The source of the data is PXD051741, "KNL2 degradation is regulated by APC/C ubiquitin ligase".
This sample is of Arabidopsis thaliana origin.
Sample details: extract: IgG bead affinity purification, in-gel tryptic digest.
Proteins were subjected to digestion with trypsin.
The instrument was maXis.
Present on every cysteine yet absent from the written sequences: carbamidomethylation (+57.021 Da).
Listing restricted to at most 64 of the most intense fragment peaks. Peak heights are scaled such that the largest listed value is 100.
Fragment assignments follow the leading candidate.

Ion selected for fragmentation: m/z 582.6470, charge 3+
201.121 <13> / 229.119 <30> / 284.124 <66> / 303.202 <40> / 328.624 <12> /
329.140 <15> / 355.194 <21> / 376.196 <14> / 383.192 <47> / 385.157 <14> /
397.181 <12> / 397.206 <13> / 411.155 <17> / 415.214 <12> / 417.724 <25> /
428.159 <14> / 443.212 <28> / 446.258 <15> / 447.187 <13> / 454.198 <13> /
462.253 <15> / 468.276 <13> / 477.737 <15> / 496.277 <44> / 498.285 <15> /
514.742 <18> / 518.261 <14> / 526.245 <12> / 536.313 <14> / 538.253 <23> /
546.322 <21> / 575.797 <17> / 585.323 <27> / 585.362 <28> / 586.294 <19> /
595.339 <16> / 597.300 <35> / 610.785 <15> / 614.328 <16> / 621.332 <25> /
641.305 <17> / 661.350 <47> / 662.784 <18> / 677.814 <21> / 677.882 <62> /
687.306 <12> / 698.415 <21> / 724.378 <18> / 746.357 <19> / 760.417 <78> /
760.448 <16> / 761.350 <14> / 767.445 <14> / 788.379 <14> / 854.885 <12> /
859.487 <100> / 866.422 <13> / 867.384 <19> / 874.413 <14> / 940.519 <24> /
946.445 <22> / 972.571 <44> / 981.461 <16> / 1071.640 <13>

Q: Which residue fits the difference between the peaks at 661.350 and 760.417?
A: It works out to 99.067, which fits valine (V) (residue mass 99.068).

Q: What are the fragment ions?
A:
ion	m/z
y8	859.487
y7	760.417
PGE internal	284.124
y13^2	677.882
PGEV internal	383.192
y6	661.350
y9	972.571
PGEVL internal	496.277
y3	303.202
b2	229.119
y5	546.322
YPGE internal	447.187
a2	201.121
y10	1071.640

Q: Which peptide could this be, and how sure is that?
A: EVYPGEVLVVDKDGVK
Reliability: 0.99
Could also be: none in contention

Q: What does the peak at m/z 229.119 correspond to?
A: At m/z 229.119 the ion is b2, which denotes the first 2 residues (EV), charge 1+.

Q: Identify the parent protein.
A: Amidophosphoribosyltransferase 1, chloroplastic (ASE1, Q9SI61), residues 299 to 314 (other genes whose proteins hold it: 4).

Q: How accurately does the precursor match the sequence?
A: Calculated m/z: 582.6488; error: -3.2 ppm.